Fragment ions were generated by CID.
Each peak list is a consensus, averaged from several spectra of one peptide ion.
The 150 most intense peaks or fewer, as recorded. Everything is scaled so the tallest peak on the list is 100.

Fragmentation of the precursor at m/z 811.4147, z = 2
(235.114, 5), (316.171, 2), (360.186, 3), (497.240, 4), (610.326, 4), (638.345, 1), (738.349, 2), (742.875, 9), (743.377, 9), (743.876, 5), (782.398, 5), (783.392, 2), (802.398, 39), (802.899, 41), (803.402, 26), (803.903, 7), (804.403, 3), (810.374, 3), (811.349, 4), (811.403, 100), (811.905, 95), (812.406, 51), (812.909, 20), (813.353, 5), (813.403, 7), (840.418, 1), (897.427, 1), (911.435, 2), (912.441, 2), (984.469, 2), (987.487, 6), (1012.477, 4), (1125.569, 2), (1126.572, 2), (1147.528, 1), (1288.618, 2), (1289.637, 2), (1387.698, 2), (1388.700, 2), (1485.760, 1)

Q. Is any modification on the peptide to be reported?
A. Negative.

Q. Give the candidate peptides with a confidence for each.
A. HPVYITEGSYTNIK (confidence 99%)

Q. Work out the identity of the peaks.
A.
mz,ion
235.114,b2
316.171,b3-H2O
360.186,int. PVY
497.240,b4
610.326,b5
638.345,y5
738.349,b13++
742.875,y13++
743.377,y13++ isotope
743.876,y13++ 2nd isotope
782.398,y7
783.392,y7 isotope
802.398,p-H2O++
802.899,p-H2O++ isotope
803.402,p-H2O++ 2nd isotope
803.903,p-H2O++ 3rd isotope
811.403,p++
811.905,p++ isotope
812.406,p++ 2nd isotope
812.909,p++ 3rd isotope
840.418,b7
897.427,b8
911.435,y8
984.469,b9
1012.477,y9
1125.569,y10
1126.572,y10 isotope
1147.528,b10
1288.618,y11
1289.637,y11 isotope
1387.698,y12
1388.700,y12 isotope

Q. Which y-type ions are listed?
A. y5, y7, y8, y9, y10, y11, y12 and y13.

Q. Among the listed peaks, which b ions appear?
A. b2, b4, b5, b7, b8, b9, b10 and b13.

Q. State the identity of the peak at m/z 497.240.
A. You are looking at b4 at m/z 497.240, which corresponds to the first 4 residues (HPVY), charge 1+.